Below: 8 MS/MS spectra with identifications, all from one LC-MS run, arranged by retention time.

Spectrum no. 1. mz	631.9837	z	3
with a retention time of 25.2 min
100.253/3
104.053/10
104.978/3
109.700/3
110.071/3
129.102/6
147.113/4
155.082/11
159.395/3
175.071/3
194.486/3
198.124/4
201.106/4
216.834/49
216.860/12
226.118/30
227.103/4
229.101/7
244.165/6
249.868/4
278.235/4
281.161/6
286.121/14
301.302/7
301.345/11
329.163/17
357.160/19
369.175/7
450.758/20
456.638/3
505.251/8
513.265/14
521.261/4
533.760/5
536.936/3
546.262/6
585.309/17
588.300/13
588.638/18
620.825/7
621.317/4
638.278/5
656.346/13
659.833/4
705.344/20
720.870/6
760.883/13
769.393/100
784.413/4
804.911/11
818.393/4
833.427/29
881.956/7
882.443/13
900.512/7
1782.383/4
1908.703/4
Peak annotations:
y1: 147.113
y9: 900.512
y9^2: 450.758
y12^2: 585.309
y13^2: 620.825
y14^2: 656.346
y15^2: 720.870
y16^2: 769.393
y17^2: 804.911
y18^2: 833.427
y19^2: 881.956
y19^3: 588.300
b2: 229.101
b3: 286.121
b4: 357.160
y1-H2O: 129.102
y16-NH3^2: 760.883
a2: 201.106
a4: 329.163
internal-PG: 155.082
internal-PGA: 226.118
internal-PE: 227.103
internal-APEA: 369.175
immonium M: 104.053
y19^3 isotope: 588.638
Possible sequences:
* MPGAPEAAPGDGAGAGRQRK, probability 99%
Chemical formula: C77H128N28O26S | Precursor error: +0.9 ppm | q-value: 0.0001 | Protein's organism: Mus musculus

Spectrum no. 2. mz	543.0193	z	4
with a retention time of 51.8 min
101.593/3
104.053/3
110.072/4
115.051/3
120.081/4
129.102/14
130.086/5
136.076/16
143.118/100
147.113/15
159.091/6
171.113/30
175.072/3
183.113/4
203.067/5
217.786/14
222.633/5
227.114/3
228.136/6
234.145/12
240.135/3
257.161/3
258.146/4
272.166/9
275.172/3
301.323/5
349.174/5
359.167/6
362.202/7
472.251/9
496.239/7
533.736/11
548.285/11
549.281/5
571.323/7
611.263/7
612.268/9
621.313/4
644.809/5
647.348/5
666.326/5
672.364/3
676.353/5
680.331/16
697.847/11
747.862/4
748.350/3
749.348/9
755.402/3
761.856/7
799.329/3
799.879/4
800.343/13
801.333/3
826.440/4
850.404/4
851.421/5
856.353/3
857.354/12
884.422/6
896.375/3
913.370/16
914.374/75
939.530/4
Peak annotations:
y1: 147.113
y2: 275.172
y3: 362.202
y4: 548.285
y5: 647.348
y12^2: 697.847
y13^2: 749.348
y14^2: 799.879
b2: 203.067
b3: 359.167
b4: 472.251
b5: 571.323
b6: 672.364
b12^2: 644.809
b13^2: 680.331
b14^2: 761.856
y1-H2O: 129.102
y1-NH3: 130.086
y2-H2O: 257.161
y2-NH3: 258.146
a2: 175.072
immonium Y: 136.076
immonium W: 159.091
Possible sequences:
* SDRIVTCGADRNAYVWSQK, probability 99%
Chemical formula: C92H145N29O30S | Precursor error: +2.2 ppm | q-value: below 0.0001

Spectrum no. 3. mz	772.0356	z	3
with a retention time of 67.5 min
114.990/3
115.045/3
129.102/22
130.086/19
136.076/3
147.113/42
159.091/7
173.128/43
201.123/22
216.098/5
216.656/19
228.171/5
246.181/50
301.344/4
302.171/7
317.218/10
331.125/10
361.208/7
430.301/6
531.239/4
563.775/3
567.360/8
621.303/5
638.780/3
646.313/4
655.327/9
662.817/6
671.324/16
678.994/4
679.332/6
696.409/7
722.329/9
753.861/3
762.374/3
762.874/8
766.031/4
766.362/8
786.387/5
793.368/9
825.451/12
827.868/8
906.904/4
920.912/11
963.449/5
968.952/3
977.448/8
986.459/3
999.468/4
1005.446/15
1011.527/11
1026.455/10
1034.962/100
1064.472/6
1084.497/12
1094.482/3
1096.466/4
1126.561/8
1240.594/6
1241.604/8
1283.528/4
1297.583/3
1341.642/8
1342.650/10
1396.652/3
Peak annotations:
y1: 147.113
y2: 246.181
y3: 361.208
y10^2: 655.327
b6: 722.329
b7: 793.368
b9: 1005.446
b11: 1283.528
b14^2: 827.868
b15^2: 920.912
b16^2: 977.448
b17^2: 1034.962
b18^2: 1084.497
y1-H2O: 129.102
y1-NH3: 130.086
y2-H2O: 228.171
b17-NH3^2: 1026.455
precursor-H2O^3: 766.031
precursor-NH3^3: 766.362
internal-SQ: 216.098
immonium Y: 136.076
immonium W: 159.091
Possible sequences:
* RYICGEAPDYDRSQWLDVK, probability 99%
Chemical formula: C102H152N28O32S | Precursor error: +0.1 ppm | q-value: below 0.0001 | Protein's organism: Mus musculus
Probable second peptide in the scan: SLTNDWEEHLAVK (2+), giving b2 201.123, b3 302.171, y3 317.218, y4 430.301, b5 531.239, y5 567.360, y6 696.409, y7 825.451, y8 1011.527, y10 1240.594, y11 1341.642

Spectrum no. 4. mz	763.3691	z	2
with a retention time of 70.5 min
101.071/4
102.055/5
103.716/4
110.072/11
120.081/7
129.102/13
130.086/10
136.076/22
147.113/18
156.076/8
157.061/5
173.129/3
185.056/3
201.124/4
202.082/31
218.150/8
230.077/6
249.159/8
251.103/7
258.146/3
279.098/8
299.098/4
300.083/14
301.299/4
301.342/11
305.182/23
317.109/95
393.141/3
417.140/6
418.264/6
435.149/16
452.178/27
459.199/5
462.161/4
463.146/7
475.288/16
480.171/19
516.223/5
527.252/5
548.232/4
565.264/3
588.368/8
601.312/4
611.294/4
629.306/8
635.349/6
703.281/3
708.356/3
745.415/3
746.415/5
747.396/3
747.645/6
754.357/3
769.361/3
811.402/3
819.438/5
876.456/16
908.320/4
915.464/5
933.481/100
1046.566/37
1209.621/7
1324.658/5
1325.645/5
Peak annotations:
y1: 147.113
y2: 218.150
y3: 305.182
y4: 418.264
y5: 475.288
y6: 588.368
y8: 819.438
y9: 876.456
y10: 933.481
y11: 1046.566
y12: 1209.621
y13: 1324.658
b2: 202.082
b3: 317.109
b4: 480.171
y1-H2O: 129.102
y1-NH3: 130.086
y2-NH3: 201.124
y10-H2O: 915.464
b2-NH3: 185.056
b3-H2O: 299.098
b3-NH3: 300.083
b4-H2O: 462.161
b4-NH3: 463.146
a4: 452.178
precursor-H2O^2: 754.357
internal-ND: 230.077
internal-DY-CO: 251.103
internal-GIS: 258.146
internal-DY: 279.098
internal-NDY: 393.141
immonium Q: 101.071
immonium Y: 136.076
Possible sequences:
* SNDYIGGCQLGISAK, probability 99%
Chemical formula: C64H104N18O23S | Precursor error: -0.4 ppm | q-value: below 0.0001 | Protein's organism: Mus musculus

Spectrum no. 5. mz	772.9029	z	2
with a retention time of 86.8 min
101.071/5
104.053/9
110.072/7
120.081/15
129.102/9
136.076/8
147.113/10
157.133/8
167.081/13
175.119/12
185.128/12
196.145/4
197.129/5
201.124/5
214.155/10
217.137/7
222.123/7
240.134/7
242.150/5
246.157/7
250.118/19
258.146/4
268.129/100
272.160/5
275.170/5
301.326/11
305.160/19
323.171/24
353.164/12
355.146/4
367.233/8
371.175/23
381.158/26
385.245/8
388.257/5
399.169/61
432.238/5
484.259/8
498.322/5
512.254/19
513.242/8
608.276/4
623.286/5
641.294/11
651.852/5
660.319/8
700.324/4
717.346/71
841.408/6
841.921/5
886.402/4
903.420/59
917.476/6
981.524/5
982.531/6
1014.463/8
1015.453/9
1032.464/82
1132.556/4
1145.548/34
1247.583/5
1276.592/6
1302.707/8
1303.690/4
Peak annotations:
y1: 147.113
y6: 717.346
y8: 917.476
y10: 1132.556
y11: 1247.583
b2: 185.128
y1-H2O: 129.102
y2-NH3: 201.124
y6-NH3: 700.324
a2: 157.133
immonium Q: 101.071
Possible sequences:
* ALLDSQSIPTDWAK, probability 90%
Chemical formula: C69H109N17O23 | Precursor error: +2.0 ppm | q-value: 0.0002 | Protein's organism: Mus musculus

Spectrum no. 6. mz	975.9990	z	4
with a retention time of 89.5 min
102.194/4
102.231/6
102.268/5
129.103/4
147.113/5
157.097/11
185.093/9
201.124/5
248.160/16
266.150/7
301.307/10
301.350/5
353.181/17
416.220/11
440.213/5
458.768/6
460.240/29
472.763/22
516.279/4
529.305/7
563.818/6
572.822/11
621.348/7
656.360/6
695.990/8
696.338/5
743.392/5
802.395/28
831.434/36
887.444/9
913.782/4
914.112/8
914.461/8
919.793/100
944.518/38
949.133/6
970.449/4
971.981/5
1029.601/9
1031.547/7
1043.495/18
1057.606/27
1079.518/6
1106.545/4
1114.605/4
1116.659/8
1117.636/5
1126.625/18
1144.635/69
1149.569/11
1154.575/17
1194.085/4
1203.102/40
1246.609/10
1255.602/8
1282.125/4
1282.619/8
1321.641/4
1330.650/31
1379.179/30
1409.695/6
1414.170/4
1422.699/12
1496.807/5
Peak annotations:
y1: 147.113
y2: 248.160
y4: 460.240
y6: 656.360
y7: 743.392
y11: 1154.575
y14: 1409.695
y23^2: 1203.102
y23^3: 802.395
y24^2: 1246.609
y25^2: 1282.125
y26^2: 1330.650
y26^3: 887.444
y27^2: 1379.179
y27^3: 919.793
y28^2: 1422.699
b7: 831.434
b7^2: 416.220
b8: 944.518
b8^2: 472.763
b9: 1057.606
b9^2: 529.305
b10: 1144.635
b10^2: 572.822
b11^2: 621.348
b14: 1496.807
y1-H2O: 129.103
y14-H2O^2: 696.338
y23-H2O^2: 1194.085
y26-H2O^2: 1321.641
y28-NH3^2: 1414.170
b10-H2O: 1126.625
b10-H2O^2: 563.818
internal-SP-CO: 157.097
internal-SP: 185.093
internal-IS: 201.124
internal-PPA: 266.150
internal-SPPA: 353.181
y25^2 isotope: 1282.619
Possible sequences:
* LTRSPFEIISPPASPPEMTGQRVPSAPGQESPVPDTK, probability 90%
Chemical formula: C171H274N46O56S | Precursor error: -1.5 ppm | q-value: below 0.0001 | Protein's organism: Mus musculus

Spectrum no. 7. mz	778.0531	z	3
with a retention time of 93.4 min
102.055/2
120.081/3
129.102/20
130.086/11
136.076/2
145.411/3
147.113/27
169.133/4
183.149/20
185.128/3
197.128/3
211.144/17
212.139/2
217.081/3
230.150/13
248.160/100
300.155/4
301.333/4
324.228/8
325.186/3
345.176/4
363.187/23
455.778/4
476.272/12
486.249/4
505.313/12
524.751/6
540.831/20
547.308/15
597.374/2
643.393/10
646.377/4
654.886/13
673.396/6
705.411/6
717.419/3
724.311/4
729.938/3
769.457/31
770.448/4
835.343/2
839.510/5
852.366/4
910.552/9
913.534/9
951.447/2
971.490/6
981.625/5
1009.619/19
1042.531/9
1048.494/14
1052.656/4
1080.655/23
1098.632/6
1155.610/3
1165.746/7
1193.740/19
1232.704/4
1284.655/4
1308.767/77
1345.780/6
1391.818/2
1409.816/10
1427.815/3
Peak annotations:
y1: 147.113
y6: 724.311
y7: 852.366
y8: 951.447
y9: 1048.494
y9^2: 524.751
b8: 971.490
b8^2: 486.249
b9: 1042.531
b10: 1155.610
b11: 1284.655
y1-H2O: 129.102
y1-NH3: 130.086
y7-NH3: 835.343
immonium E: 102.055
immonium F: 120.081
Possible sequences:
* WERLTVADALEPVQFEDGEK, probability 90%
Chemical formula: C104H158N26O35 | Precursor error: -0.4 ppm | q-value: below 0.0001 | Protein's organism: Mus musculus

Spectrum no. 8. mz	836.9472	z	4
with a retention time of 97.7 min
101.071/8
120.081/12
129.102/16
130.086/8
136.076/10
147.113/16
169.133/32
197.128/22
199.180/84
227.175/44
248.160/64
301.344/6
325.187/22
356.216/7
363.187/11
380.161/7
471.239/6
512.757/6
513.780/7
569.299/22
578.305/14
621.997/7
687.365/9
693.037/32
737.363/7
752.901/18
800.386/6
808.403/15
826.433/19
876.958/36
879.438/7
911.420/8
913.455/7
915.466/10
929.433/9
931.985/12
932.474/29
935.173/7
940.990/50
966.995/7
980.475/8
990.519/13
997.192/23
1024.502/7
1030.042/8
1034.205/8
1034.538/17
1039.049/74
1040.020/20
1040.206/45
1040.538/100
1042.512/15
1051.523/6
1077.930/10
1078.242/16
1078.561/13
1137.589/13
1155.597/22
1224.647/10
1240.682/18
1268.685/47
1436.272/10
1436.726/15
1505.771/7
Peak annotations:
y1: 147.113
y2: 248.160
y3: 363.187
y13^2: 752.901
y14^2: 826.433
y15^2: 876.958
y16^2: 940.990
y17^2: 990.519
y18^2: 1039.049
y18^3: 693.037
y24^3: 935.173
y26^3: 997.192
y27^3: 1040.206
b2: 227.175
b3: 356.216
b8^2: 471.239
b10: 1155.597
b10^2: 578.305
b11: 1268.685
y1-H2O: 129.102
y1-NH3: 130.086
y8-NH3: 932.474
y16-H2O^2: 931.985
y18-H2O^2: 1030.042
b10-H2O: 1137.589
b10-H2O^2: 569.299
a2: 199.180
a11: 1240.682
internal-PV-CO: 169.133
internal-PV: 197.128
internal-PVQ: 325.187
immonium Q: 101.071
immonium F: 120.081
y27^3 isotope: 1040.538
Possible sequences:
* LLEGEENRITIPVQTFSNLQIRETSLDTK, probability 99%
Chemical formula: C145H242N40O50 | Precursor error: -0.8 ppm | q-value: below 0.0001 | Protein's organism: Mus musculus
Probable second peptide in the scan: LCYVALDFEQEM(ox)ATAASSSSLEK (3+), giving b3 380.161, y7 737.363, y8 808.403, y9 879.438, y11 1051.523

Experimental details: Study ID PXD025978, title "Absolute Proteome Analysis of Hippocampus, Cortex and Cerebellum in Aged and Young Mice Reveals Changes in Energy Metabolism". Biological source: Mus musculus. The sample: strain: C57BL/10J; extract: SDS lysate, MED FASP LysC and trypsin digest. Peptides were generated by digestion with trypsin. Tandem mass spectra were obtained on Q Exactive HF by means of HCD fragmentation.